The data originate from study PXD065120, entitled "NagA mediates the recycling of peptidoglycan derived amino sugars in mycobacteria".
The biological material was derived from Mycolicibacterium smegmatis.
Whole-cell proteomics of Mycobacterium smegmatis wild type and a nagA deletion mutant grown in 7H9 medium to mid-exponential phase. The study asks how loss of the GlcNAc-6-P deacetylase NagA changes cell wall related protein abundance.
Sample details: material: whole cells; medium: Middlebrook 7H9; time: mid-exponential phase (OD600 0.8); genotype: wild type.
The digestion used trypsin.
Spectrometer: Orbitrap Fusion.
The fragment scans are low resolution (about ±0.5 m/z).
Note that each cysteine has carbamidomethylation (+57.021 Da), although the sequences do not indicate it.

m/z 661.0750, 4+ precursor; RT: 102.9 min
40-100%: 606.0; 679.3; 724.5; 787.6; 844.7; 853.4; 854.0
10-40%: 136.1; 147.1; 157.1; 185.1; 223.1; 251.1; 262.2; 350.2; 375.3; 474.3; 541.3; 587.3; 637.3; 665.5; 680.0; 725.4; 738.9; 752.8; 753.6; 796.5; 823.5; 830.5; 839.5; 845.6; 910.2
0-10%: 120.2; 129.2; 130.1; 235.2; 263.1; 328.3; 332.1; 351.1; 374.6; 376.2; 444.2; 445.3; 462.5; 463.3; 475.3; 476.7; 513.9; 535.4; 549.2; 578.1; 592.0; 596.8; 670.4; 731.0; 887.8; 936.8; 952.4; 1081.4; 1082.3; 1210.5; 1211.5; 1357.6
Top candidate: IATDEERHEEFFSNLVSYVLDK
Conf.: 0.99
Modified residues: none | Calculated mass: 2640.2708 Da | Precursor error: +0.1 ppm | Intensity explained: 63% | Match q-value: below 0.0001 | From protein: Acyl-acyl-carrier protein desaturase DesA2 (desA2, I7GF12) | Protein positions: 185-206 | Organism: Mycolicibacterium smegmatis | Precursor neutral mass: 2640.271 Da
Marked peaks:
ion	m/z
y6	724.5
b13-18^2	787.6
b10^2	606.0
b14^2	853.4
b11^2	679.3
b13^2	796.5
y2	262.2
y3	375.3
y4	474.3
y6 iso1	725.4
y7	823.5
b15^2	910.2
b12^2	752.8
y1	147.1
b2	185.1
y5	637.3
imm(Y)	136.1
a2	157.1
b9^2	541.3
y3 iso1	376.2
y1-17	130.1
b10	1210.5
imm(F)	120.2
b11-18^2	670.4
b10 iso1	1211.5
b9	1081.4
b8	952.4
b8^2	476.7
y4 iso1	475.3
b11	1357.6
b9 iso1	1082.3